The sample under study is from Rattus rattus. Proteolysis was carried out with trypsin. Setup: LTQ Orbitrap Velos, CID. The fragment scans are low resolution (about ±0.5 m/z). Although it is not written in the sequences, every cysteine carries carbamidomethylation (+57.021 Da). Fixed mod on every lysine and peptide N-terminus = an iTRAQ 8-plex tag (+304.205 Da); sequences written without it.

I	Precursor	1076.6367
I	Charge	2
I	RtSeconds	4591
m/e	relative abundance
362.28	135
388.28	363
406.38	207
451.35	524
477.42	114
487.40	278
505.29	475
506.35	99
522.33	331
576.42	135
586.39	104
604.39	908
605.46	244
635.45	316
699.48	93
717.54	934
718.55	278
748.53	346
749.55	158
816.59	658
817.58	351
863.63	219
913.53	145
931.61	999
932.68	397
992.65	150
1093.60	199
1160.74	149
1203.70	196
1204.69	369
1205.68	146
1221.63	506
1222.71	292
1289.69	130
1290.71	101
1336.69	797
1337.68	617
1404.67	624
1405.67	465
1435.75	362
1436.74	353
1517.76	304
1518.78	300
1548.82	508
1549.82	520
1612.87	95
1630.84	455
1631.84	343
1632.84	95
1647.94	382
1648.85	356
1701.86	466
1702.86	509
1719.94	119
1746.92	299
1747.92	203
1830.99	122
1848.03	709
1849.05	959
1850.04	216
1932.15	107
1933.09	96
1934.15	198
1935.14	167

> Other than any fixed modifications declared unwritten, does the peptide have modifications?
No.

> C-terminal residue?
K = lysine.

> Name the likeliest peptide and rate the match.
#1 TVVLVDQTEDILAK, 0.99

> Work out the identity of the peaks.
451.35 -> y1 +K, 522.33 -> y2 +A, 635.45 -> y3 +L, 748.53 -> y4 +I, 863.63 -> y5 +D, 992.65 -> y6 +E, 1093.60 -> y7 +T, 1221.63 -> y8 +Q, 1336.69 -> y9 +D, 1435.75 -> y10 +V, 1548.82 -> y11 +L, 1647.94 -> y12 +V, 1746.92 -> y13 +V, 406.38 -> b1 +T, 505.29 -> b2 +V, 604.39 -> b3 +V, 717.54 -> b4 +L, 816.59 -> b5 +V, 931.61 -> b6 +D, 1160.74 -> b8 +QT, 1289.69 -> b9 +E, 1404.67 -> b10 +D, 1517.76 -> b11 +I, 1630.84 -> b12 +L, 1701.86 -> b13 +A, 1203.70 -> y8-18, 487.40 -> b2-18, 586.39 -> b3-18, 699.48 -> b4-18, 913.53 -> b6-18, 1612.87 -> b12-18, 477.42 -> a2, 576.42 -> a3, 506.35 -> b2 iso1, 605.46 -> b3 iso1, 749.55 -> y4 iso1, 817.58 -> b5 iso1, 932.68 -> b6 iso1, 1222.71 -> y8 iso1, 1290.71 -> b9 iso1, 1337.68 -> y9 iso1, 1405.67 -> b10 iso1, 1436.74 -> y10 iso1, 1518.78 -> b11 iso1, 1549.82 -> y11 iso1, 1631.84 -> b12 iso1, 1648.85 -> y12 iso1, 1702.86 -> b13 iso1, 1747.92 -> y13 iso1

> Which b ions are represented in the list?
b1, b2, b3, b4, b5, b6, b8, b9, b10, b11, b12 and b13.

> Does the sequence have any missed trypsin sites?
No site was missed.

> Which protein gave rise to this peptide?
Hydroxyacyl-coenzyme A dehydrogenase, mitochondrial (Hadh, Q9WVK7, Rattus norvegicus), residues 52 to 65.